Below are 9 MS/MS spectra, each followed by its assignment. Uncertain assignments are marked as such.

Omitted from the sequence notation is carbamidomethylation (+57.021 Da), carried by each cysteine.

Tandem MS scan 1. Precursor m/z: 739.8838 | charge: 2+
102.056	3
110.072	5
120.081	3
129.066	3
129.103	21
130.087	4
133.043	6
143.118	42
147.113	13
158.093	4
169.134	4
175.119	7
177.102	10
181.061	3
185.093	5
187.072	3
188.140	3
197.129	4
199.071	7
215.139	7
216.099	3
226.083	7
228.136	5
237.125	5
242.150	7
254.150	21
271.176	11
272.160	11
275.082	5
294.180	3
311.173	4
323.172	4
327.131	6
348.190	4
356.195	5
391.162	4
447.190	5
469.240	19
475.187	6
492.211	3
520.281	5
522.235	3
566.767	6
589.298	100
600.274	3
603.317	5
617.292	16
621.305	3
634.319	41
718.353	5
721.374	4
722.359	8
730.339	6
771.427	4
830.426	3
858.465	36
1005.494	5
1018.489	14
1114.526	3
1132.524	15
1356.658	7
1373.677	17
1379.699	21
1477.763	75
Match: VPGETHPTQLAGGSK (almost certain, 99%)
Order not shown by the fragments: E4-H6, T8-A11, G12-S14
Fragment matches:
imm(E)	102.056
imm(H)	110.072
y(1)-H2O	129.103
y(1)-NH3	130.087
y(1)	147.113
a(2)	169.134
b(2)	197.129
b(3)	254.150
y(4)	348.190
b(6)	621.305
b(7)	718.353
y(9)	858.465
y(14)	1379.699

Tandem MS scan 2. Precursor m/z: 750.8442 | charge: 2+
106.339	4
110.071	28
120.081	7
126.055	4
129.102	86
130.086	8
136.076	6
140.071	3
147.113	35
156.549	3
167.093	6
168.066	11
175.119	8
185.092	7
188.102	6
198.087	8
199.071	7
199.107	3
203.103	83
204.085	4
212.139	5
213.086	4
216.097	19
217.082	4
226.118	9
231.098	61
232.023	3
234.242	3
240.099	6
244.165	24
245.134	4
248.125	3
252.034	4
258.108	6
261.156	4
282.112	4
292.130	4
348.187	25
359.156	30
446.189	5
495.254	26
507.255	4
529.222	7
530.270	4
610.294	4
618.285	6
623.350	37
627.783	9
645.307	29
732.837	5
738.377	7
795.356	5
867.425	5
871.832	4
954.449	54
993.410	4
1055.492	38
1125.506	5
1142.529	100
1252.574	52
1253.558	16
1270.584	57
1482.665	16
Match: TEQSTSEDKFSNK (almost certain, 99%)
From protein: STE20-like serine/threonine-protein kinase (Slk, O54988); Order not shown by the fragments: T1-E2
Fragment matches:
imm(F)	120.081
y(1)-H2O	129.102
y(1)-NH3	130.086
y(1)	147.113
QS-CO internal	188.102
QS-H2O internal	198.087
SE-H2O internal	199.071
a(2)	203.103
b(2)-H2O	213.086
QS internal	216.097
SE internal	217.082
b(2)	231.098
EQ-H2O internal	240.099
EQ internal	258.108
y(2)	261.156
y(3)	348.187
b(3)	359.156
b(4)	446.189
y(4)	495.254
b(5)-H2O	529.222
y(5)	623.350
y(6)	738.377
y(7)	867.425
y(8)	954.449
y(9)	1055.492
y(10)-NH3	1125.506
y(10)	1142.529
y(11)-H2O	1252.574
y(11)-NH3	1253.558
y(11)	1270.584

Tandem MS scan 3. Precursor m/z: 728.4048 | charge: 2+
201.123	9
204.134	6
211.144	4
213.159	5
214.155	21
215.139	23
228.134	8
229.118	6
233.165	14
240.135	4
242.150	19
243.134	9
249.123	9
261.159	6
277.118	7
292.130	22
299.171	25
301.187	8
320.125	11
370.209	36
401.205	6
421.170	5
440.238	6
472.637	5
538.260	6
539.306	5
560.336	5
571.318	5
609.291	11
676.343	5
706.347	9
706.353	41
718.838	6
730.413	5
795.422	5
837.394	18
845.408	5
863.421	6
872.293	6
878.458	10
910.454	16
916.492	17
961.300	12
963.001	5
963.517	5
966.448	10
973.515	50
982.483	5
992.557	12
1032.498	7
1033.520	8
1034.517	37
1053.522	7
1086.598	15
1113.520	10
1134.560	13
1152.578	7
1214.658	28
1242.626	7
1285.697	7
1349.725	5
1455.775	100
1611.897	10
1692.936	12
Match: LQQLRDEELRR (highly likely, 90%)
From protein: Unconventional myosin-X (Myo10, F8VQB6); Order not shown by the fragments: L1-Q2, R5-R11
Fragment matches:
a(2)	214.155
b(2)	242.150
b(3)	370.209
y(7)	973.515
y(8)	1086.598
y(9)	1214.658

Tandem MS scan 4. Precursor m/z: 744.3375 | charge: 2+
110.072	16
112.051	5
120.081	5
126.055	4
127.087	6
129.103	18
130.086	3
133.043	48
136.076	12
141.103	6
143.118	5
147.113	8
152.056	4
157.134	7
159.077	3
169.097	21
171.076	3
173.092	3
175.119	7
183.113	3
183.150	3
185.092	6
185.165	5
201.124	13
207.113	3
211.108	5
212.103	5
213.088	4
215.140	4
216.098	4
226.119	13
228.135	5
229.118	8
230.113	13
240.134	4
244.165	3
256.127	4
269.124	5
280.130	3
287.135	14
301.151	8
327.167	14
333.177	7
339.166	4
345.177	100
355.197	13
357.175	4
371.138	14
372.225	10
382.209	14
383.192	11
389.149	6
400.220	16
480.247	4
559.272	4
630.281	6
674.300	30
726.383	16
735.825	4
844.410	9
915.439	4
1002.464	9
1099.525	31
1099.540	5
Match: EVCPSAVAPEDGEK (almost certain, 99%)
From protein: Autophagy protein 5 (Atg5, Q99J83); Order not shown by the fragments: E1-V2, V7-A8, P9-D11, G12-E13
Fragment matches:
y(1)-H2O	129.103
y(1)-NH3	130.086
imm(C(cam))	133.043
y(1)	147.113
a(2)	201.124
b(2)-H2O	211.108
b(2)	229.118
PSA internal	256.127
y(3)	333.177
PSAV internal	355.197
b(3)-H2O	371.138
b(3)	389.149
y(12)^2+	630.281
y(6)	674.300
parent-NH3^2+	735.825
y(8)	844.410
y(9)	915.439
y(10)	1002.464
y(11)	1099.525

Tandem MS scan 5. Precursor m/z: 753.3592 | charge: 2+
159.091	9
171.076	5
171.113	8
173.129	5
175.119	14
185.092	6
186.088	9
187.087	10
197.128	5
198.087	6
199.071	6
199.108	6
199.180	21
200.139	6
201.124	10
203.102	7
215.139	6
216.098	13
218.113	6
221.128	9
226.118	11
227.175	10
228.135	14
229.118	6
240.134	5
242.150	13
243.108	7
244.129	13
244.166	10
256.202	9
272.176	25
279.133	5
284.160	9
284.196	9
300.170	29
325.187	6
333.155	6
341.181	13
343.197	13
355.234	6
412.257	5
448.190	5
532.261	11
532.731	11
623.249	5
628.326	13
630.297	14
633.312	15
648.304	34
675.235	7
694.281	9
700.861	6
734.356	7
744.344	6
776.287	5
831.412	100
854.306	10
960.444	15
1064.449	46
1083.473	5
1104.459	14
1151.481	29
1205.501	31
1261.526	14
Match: LLQSPLCAGCGSDK (highly likely, 90%)
From protein: Anaphase-promoting complex subunit 2 (Anapc2, Q8BZQ7); Order not shown by the fragments: P5-L6, G9-K14
Fragment matches:
a(2)	199.180
b(2)	227.175
y(2)-H2O	244.129
b(3)	355.234
y(10)^2+	532.731
y(6)	623.249
y(7)	694.281
y(8)	854.306
y(10)	1064.449
y(11)	1151.481
y(12)-H2O	1261.526

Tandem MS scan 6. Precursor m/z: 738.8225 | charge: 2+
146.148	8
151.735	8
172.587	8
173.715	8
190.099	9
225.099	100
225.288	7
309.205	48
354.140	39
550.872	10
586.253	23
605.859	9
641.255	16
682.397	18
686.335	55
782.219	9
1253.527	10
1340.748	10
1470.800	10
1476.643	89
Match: SHESEAHLGHCGR (highly likely, 90%)
From protein: SUN domain-containing protein 1 (Sun1, Q9D666); Order not shown by the fragments: S1-H2, S4-A6, H7-L8, G9-R13
Fragment matches:
b(2)	225.099
b(3)	354.140
y(5)	586.253
b(6)	641.255
parent	1476.643

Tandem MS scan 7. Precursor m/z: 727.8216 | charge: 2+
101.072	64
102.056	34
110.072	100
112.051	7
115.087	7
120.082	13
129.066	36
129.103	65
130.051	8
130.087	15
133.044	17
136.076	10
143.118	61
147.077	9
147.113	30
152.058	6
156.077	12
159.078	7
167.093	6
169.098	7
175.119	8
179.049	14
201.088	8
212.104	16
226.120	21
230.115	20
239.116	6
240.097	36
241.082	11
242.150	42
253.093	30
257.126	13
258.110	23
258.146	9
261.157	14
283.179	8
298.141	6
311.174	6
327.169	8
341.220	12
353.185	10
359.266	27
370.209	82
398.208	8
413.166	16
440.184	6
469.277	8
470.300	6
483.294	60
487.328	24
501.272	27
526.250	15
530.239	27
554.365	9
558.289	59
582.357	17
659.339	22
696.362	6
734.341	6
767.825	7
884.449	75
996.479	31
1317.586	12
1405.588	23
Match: HDEEVACPEGGVR (about even, 55%); else something unlisted (about even, 45%)
Fragment matches:
imm(E)	102.056
imm(H)	110.072
imm(C(cam))	133.044
y(1)	175.119
b(2)	253.093
y(12)	1317.586

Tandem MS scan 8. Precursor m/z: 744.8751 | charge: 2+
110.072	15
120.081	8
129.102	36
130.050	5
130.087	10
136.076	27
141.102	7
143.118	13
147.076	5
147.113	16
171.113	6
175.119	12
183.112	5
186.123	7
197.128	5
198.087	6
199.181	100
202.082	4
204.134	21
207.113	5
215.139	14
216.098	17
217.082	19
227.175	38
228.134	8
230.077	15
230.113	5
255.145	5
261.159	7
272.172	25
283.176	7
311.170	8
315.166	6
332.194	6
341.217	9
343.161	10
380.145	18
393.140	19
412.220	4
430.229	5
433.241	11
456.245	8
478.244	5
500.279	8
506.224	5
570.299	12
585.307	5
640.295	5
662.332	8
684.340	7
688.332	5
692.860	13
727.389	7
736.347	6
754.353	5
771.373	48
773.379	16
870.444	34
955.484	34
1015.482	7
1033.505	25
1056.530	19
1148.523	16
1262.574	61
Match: LINDYVSNHTQGK (almost certain, 99%)
Order not shown by the fragments: none
Fragment matches:
imm(H)	110.072
y(1)-H2O	129.102
y(1)-NH3	130.087
imm(Y)	136.076
y(1)	147.113
y(2)-H2O	186.123
a(2)	199.181
SN internal	202.082
y(2)	204.134
b(2)	227.175
IN internal	228.134
ND internal	230.077
TQ internal	230.113
y(3)-NH3	315.166
y(3)	332.194
b(3)	341.217
IND internal	343.161
NDY internal	393.140
y(4)	433.241
b(4)	456.245
INDY internal	506.224
y(5)	570.299
y(6)	684.340
y(12)^2+	688.332
y(7)-NH3	754.353
y(7)	771.373
y(8)	870.444
y(9)	1033.505
y(10)	1148.523
y(11)	1262.574

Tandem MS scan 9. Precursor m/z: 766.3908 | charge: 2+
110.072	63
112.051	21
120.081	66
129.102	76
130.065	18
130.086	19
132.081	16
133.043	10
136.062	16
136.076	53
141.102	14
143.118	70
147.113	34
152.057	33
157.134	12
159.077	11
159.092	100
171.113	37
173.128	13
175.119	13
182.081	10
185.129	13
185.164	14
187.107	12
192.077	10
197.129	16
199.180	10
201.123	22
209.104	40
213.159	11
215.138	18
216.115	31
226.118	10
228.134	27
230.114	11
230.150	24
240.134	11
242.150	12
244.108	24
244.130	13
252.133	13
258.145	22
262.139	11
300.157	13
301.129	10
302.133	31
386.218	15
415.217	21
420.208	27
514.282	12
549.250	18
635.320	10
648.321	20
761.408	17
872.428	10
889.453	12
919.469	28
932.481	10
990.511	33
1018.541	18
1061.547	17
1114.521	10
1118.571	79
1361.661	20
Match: AVGWGATQLVESADK (almost certain, 99%)
From protein: Huntingtin-interacting protein 1-related protein (Hip1r, Q9JKY5); Order not shown by the fragments: A1-V2, T7-Q8, S12-A13
Fragment matches:
y(1)-H2O	129.102
y(1)-NH3	130.086
a(2)	143.118
y(1)	147.113
imm(W)	159.092
b(2)	171.113
b(3)	228.134
GAT internal	230.114
y(2)-H2O	244.130
y(2)	262.139
GWG internal	301.129
y(4)	420.208
y(5)	549.250
y(6)	648.321
y(7)	761.408
y(8)-NH3	872.428
y(9)	990.511
y(10)	1061.547
y(11)	1118.571
y(13)	1361.661

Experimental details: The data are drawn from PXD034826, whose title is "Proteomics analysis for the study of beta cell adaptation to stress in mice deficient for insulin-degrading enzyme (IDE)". The sample material stems from Mus musculus. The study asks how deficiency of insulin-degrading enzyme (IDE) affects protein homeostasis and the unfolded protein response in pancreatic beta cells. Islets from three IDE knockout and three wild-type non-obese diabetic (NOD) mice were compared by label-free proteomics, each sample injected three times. Protease used: trypsin. The instrument used was timsTOF. Fragment peaks have been charge-reduced to 1+ wherever their charge could be determined.